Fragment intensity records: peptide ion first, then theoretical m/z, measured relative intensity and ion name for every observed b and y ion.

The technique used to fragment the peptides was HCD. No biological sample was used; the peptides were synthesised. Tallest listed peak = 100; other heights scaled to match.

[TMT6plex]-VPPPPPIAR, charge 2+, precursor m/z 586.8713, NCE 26
175.119 2 y1+
325.703 3 y6++
329.239 85 b1+
374.229 4 y7++
422.756 26 y8++
426.291 2 b2+
650.398 3 y6+
747.451 4 y7+
844.504 100 y8+

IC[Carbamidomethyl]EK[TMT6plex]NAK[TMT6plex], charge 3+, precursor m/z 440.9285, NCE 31
274.122 12 b2+
376.276 52 y1+
380.715 7 b4++
447.313 24 y2+
459.810 42 y4++
524.332 96 y5++
561.356 31 y3+
604.347 100 y6++

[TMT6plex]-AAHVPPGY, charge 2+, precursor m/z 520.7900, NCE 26
304.690 10 b4++
336.155 10 y3+
353.216 9 b5++
372.244 3 b2+
430.253 3 b7++
433.208 100 y4+
509.303 37 b3+
532.277 2 y5+
608.372 88 b4+
705.424 2 b5+

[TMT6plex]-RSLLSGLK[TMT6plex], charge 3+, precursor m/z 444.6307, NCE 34
193.639 11 b1++
237.155 21 b2++
245.184 9 y2++
273.694 1 y3++
293.697 18 b3++
317.210 3 y4++
350.239 21 b4++
376.276 100 y1+
386.271 3 b1+
393.755 21 b5++
422.266 22 b6++
430.294 4 y6++
473.303 3 b2+
478.808 13 b7++
489.360 28 y2+
546.381 43 y3+
633.413 49 y4+
699.471 4 b4+
746.497 4 y5+
786.503 1 b5+
843.525 5 b6+
859.581 3 y6+
946.613 1 y7+
956.609 3 b7+

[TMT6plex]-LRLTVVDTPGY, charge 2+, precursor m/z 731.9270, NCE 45
182.081 16 y1+
239.103 23 y2+
336.155 57 y3+
343.254 37 b1+
406.781 14 b5++
437.203 3 y4+
456.316 16 b6++
499.355 19 b2+
513.829 90 b7++
564.353 4 b8++
612.439 4 b3+
713.487 17 b4+
812.556 24 b5+
911.624 13 b6+
1026.651 100 b7+
1127.699 2 b8+

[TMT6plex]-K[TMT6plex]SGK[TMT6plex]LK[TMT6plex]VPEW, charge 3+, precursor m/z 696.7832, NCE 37
205.097 16 y1+
294.218 14 b1++
334.140 11 y2+
337.734 7 b2++
431.193 100 y3+
530.261 14 y4+
544.873 48 b4++
587.428 73 b1+
601.415 36 b5++
674.460 16 b2+
679.434 7 y7++
707.945 7 y8++
731.482 7 b3+
780.044 57 b6++
829.579 39 b7++
887.519 25 y5+
942.626 5 b9++
1000.603 9 y6+
1088.740 5 b4+
1201.824 5 b5+

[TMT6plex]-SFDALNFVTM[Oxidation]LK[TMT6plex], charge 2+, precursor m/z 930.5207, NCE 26
317.202 12 b1+
376.276 31 y1+
464.271 11 b2+
489.360 14 y2+
579.298 100 b3+
636.395 8 y3+
650.335 17 b4+
737.443 26 y4+
763.419 27 b5+
836.511 14 y5+
877.462 24 b6+
983.580 12 y6+
1024.530 17 b7+
1097.623 19 y7+
1123.599 23 b8+
1210.707 8 y8+
1224.646 7 b9+
1281.744 45 y9+
1371.682 4 b10+
1396.771 6 y10+
1484.766 11 b11+

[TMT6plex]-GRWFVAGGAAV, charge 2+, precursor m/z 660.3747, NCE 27
118.086 4 y1+
189.123 13 y2+
260.160 1 y3+
374.203 1 y5+
438.258 7 b5++
443.293 3 b2+
445.241 2 y6+
473.777 8 b6++
502.287 5 b7++
530.798 11 b8++
566.317 49 b9++
601.835 100 b10++
776.440 2 b4+
875.509 2 b5+
946.546 3 b6+
1060.589 2 b8+

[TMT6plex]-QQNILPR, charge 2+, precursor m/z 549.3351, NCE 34
175.119 60 y1+
272.172 70 y2+
358.229 60 b1+
385.256 20 y3+
486.287 30 b2+
498.340 10 y4+
600.330 90 b3+
612.383 20 y5+
713.414 100 b4+
740.441 30 y6+
826.498 90 b5+